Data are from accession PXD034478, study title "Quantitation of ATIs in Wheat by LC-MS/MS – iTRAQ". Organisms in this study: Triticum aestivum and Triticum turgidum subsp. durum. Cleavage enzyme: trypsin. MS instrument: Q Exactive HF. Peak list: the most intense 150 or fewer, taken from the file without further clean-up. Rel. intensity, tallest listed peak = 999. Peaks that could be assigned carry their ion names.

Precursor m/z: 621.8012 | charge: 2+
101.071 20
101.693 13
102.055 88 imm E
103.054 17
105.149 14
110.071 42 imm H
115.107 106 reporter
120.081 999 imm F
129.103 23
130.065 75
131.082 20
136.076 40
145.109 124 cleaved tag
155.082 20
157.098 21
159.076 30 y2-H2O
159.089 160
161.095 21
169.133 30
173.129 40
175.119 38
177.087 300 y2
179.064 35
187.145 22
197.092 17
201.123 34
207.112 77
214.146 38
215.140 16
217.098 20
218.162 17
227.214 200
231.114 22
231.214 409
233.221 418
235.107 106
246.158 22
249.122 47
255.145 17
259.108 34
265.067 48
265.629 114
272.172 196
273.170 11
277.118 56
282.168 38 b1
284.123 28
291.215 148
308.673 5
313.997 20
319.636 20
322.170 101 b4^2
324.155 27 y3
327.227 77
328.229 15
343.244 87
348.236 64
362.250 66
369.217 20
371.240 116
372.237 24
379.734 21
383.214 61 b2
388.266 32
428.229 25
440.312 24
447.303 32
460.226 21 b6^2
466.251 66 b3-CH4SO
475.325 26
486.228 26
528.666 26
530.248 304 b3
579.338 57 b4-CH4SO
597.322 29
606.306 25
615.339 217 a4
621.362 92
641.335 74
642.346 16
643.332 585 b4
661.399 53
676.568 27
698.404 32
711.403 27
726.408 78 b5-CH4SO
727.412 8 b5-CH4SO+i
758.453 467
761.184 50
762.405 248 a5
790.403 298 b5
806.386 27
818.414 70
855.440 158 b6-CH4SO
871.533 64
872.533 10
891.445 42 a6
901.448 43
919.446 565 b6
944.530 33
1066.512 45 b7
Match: (+144.10)-HTM(+15.99)LFEFSA
Confidence: high, 99%
Could also be: none
Mods: an iTRAQ 4-plex tag on the N-terminus and oxidation on M3; Chemical formula: C54[13C]3H83N12[15N]O16S; Calculated mass: 1241.5872 Da; Precursor mass error: +0.5 ppm; Intensity explained: 50%; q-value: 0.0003